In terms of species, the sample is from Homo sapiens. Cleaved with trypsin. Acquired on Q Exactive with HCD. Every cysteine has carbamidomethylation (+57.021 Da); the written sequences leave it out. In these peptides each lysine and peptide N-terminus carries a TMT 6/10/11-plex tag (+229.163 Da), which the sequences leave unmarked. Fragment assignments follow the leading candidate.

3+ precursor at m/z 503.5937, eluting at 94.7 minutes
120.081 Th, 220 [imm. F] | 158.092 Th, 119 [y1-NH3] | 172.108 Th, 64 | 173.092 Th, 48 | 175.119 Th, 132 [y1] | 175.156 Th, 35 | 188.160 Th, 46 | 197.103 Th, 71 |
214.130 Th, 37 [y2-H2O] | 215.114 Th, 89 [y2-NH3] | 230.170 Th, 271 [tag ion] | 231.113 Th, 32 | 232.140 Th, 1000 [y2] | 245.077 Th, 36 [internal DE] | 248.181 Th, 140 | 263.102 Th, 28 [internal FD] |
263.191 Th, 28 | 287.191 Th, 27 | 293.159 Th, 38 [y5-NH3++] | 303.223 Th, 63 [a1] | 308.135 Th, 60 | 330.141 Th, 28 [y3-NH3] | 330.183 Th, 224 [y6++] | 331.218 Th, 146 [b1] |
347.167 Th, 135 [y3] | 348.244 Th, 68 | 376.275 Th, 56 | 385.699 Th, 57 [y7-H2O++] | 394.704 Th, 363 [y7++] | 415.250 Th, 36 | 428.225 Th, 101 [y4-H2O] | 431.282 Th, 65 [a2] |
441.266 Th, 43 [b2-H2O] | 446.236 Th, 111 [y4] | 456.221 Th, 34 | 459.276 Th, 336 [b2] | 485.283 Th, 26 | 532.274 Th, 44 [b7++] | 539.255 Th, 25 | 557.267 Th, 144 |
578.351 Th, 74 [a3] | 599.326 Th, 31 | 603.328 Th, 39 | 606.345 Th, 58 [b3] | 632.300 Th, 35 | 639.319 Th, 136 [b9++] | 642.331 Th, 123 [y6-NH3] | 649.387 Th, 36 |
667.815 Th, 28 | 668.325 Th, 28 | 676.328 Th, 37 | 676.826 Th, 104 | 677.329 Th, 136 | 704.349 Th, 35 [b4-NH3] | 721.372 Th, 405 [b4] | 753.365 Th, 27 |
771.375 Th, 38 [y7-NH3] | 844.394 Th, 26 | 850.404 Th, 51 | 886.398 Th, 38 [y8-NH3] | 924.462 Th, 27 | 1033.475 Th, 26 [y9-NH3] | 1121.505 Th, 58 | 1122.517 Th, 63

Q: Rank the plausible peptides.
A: TQFDEGRVDGR (prob. 0.99)

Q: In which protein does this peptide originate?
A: Liprin-beta-1 (PPFIBP1, Q86W92), residues 738 to 748.